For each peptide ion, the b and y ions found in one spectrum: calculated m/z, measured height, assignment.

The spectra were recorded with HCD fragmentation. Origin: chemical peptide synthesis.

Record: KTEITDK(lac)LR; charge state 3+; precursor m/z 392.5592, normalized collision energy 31
144.6051   0.013 "y2 2+"; 175.1190   0.715 "y1"; 230.1499   0.094 "b2"; 244.6632   0.113 "y3 2+"; 287.1658   0.038 "b5 2+"; 288.2030   0.815 "y2"
302.1767   0.045 "y4 2+"; 352.7005   0.078 "y5 2+"; 359.1925   0.354 "b3"; 444.7373   0.017 "b7 2+"; 472.2766   0.472 "b4"; 488.3191   0.664 "y3"
573.3243   0.100 "b5"; 603.3461   1.000 "y4"; 688.3512   0.077 "b6"; 704.3937   0.214 "y5"; 817.4778   0.003 "y6"; 888.4673   0.035 "b7"

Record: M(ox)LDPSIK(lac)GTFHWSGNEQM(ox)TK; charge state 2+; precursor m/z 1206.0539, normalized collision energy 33
261.1267   0.952 "b2"; 376.1537   0.956 "b3"; 395.1959   0.643 "y3"; 910.3935   0.809 "y8"; 1018.4807   1.000 "y17 2+"; 1096.4728   0.722 "y9"
1233.5317   0.769 "y10"; 1538.6693   0.634 "y13"

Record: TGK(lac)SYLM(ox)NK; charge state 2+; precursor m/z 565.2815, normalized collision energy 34
147.1128   0.111 "y1"; 159.0764   0.163 "b2"; 261.1557   0.315 "y2"; 359.1925   0.564 "b3"; 408.1911   0.430 "y3"; 446.2245   0.056 "b4"
486.2469   0.102 "y7 2+"; 514.7577   0.026 "y8 2+"; 521.2752   0.286 "y4"; 609.2878   0.024 "b5"; 684.3385   0.328 "y5"; 771.3705   1.000 "y6"
971.4866   0.111 "y7"; 1028.5081   0.096 "y8"

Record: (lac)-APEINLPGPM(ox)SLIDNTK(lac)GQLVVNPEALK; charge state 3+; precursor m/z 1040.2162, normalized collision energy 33
147.1128   0.774 "y1"; 241.1183   0.214 "b2"; 260.1969   0.191 "y2"; 331.2340   0.188 "y3"; 370.1609   1.000 "b3"; 483.2449   0.531 "b4"
557.3293   0.876 "y5"; 671.3723   0.532 "y6"; 710.3719   0.268 "b6"; 770.4407   0.379 "y7"; 869.5091   0.284 "y8"; 982.5931   0.219 "y9"
1167.6732   0.461 "y11"; 1205.1383   0.193 "y22 2+"; 1430.2258   0.178 "b26 2+"

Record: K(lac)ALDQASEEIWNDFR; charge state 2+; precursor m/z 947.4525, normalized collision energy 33
175.1190   0.176 "y1"; 272.1605   0.706 "b2"; 322.1874   0.917 "y2"; 385.2445   0.707 "b3"; 437.2143   0.088 "y3"; 500.2715   0.214 "b4"
551.2573   0.244 "y4"; 628.3301   0.069 "b5"; 699.3672   0.072 "b6"; 737.3365   0.608 "y5"; 850.4206   0.336 "y6"; 979.4632   0.325 "y7"
1108.5059   0.292 "y8"; 1195.5378   1.000 "y9"; 1266.5750   0.806 "y10"; 1394.6335   0.398 "y11"; 1509.6605   0.585 "y12"; 1622.7445   0.381 "y13"
1693.7816   0.104 "y14"

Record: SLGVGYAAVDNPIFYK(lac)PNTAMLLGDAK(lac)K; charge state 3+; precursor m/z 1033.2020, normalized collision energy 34
147.1128   0.149 "y1"; 201.1234   0.134 "b2"; 258.1448   0.188 "b3"; 347.2289   0.136 "y2"; 357.2133   0.046 "b4"; 418.2660   0.136 "y3"
533.2930   0.046 "y4"; 590.3144   0.493 "y5"; 648.3351   0.055 "b7"; 665.8554   0.080 "y12 2+"; 703.3985   0.242 "y6"; 719.3723   0.064 "b8"
765.9135   0.044 "y13 2+"; 816.4825   0.250 "y7"; 818.4407   0.046 "b9"; 933.4677   0.170 "b10"; 947.5230   0.221 "y8"; 1018.5601   0.309 "y9"
1047.5105   0.186 "b11"; 1119.6078   0.156 "y10"; 1233.6508   0.108 "y11"; 1257.6473   0.061 "b13"; 1330.7035   1.000 "y12"; 1530.8196   0.072 "y13"
1693.8829   0.077 "y14"; 1840.9513   0.032 "y15"

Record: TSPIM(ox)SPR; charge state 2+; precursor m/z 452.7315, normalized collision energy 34
175.1190   1.000 "y1"; 253.6232   0.113 "y4 2+"; 272.1717   0.216 "y2"; 286.1397   0.391 "b3"; 310.1653   0.162 "y5 2+"; 359.2037   0.103 "y3"
399.2238   0.104 "b4"; 506.2391   0.534 "y4"; 619.3232   0.476 "y5"

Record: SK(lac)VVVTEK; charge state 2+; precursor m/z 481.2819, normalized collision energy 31
147.1128   0.307 "y1"; 276.1554   0.138 "y2"; 288.1554   0.787 "b2"; 377.2031   0.383 "y3"; 387.2238   0.282 "b3"; 408.2291   0.003 "b7 2+"
437.7658   0.094 "y7 2+"; 476.2715   0.236 "y4"; 486.2922   0.056 "b4"; 575.3399   0.506 "y5"; 585.3607   0.014 "b5"; 674.4083   1.000 "y6"
815.4509   0.005 "b7"; 874.5244   0.031 "y7"

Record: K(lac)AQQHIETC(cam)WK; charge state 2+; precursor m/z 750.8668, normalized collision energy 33
147.1128   0.561 "y1"; 272.1605   0.738 "b2"; 333.1719   0.050 "b5 2+"; 333.1921   1.000 "y2"; 400.2191   0.851 "b3"; 454.2352   0.120 "b7 2+"
504.7591   0.082 "b8 2+"; 528.2776   0.281 "b4"; 665.3365   0.742 "b5"; 778.4206   0.625 "b6"; 907.4632   0.563 "b7"; 1008.5109   0.354 "b8"

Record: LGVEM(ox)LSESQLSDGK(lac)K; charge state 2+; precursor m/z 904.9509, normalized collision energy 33
147.1128   1.000 "y1"; 171.1128   0.161 "b2"; 270.1812   0.160 "b3"; 347.2289   0.143 "y2"; 399.2238   0.260 "b4"; 404.2504   0.351 "y3"
875.4179   0.133 "b8"

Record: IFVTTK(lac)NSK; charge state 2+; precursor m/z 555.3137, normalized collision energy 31
147.1128   0.684 "y1"; 261.1598   0.654 "b2"; 348.1878   0.235 "y3"; 360.2282   0.138 "b3"; 548.3038   0.142 "y4"; 562.3235   0.017 "b5"
649.3515   0.274 "y5"; 750.3992   0.576 "y6"; 762.4396   0.060 "b6"; 849.4677   1.000 "y7"; 963.5146   0.007 "b8"; 996.5360   0.145 "y8"

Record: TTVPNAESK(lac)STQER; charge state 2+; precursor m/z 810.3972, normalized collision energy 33
175.1190   0.122 "y1"; 203.1026   0.179 "b2"; 304.1616   0.046 "y2"; 432.2201   0.028 "y3"; 533.2678   0.076 "y4"; 620.2998   0.187 "y5"
659.8153   0.693 "y11 2+"; 709.3495   0.058 "y12 2+"; 820.4159   0.103 "y6"; 907.4479   0.407 "y7"; 1036.4906   0.284 "y8"; 1107.5277   0.380 "y9"
1221.5706   0.234 "y10"; 1318.6233   1.000 "y11"; 1417.6918   0.034 "y12"